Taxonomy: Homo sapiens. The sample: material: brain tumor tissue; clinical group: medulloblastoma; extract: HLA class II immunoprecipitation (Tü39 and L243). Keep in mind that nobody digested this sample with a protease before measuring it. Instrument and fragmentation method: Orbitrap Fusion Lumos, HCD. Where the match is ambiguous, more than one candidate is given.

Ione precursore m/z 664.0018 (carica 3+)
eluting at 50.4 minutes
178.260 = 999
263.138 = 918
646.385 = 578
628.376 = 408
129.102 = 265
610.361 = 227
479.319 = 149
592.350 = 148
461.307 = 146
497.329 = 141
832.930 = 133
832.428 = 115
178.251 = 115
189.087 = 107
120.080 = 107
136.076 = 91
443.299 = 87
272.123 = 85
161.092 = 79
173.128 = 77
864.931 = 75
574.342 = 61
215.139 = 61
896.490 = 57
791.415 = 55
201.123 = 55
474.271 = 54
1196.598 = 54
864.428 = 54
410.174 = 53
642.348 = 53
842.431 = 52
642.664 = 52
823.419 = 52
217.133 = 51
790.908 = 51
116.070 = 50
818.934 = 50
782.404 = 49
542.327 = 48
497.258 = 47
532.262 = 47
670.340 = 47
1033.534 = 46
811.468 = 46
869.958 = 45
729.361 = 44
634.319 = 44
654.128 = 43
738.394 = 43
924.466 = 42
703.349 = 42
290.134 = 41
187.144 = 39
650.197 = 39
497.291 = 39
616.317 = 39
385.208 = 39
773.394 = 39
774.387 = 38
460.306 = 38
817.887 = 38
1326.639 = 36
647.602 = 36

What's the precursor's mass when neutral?
1988.984 Da, the result of (m/z minus 1.00728) times 3.

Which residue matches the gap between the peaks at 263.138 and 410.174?
Gap: 147.036 | Match: methionine (M) with oxidation | Residue mass: 147.035

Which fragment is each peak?
263.138 y2 +PF; 410.174 y3 +M(ox); 189.087 b2 +TS; 290.134 b3 +T; 532.262 b5 +LE; 823.419 b7 +YK; 924.466 b8 +T; 670.340 b12^2+; 790.908 b14^2+ +IQ; 864.428 b15^2+ +M(ox); 272.123 b3-H2O; 385.208 b4-H2O; 782.404 b14-NH3^2+; 161.092 a2; 642.664 precursor-CH4SO^3+; 120.080 imm F; 136.076 imm Y; 791.415 b14^2+ 13C; 864.931 b15^2+ 13C

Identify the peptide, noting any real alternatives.
1. TSTLEYKTTKADIQM(ox)PF, secure

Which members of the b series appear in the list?
b2, b3, b5, b7, b8, b12, b14 and b15.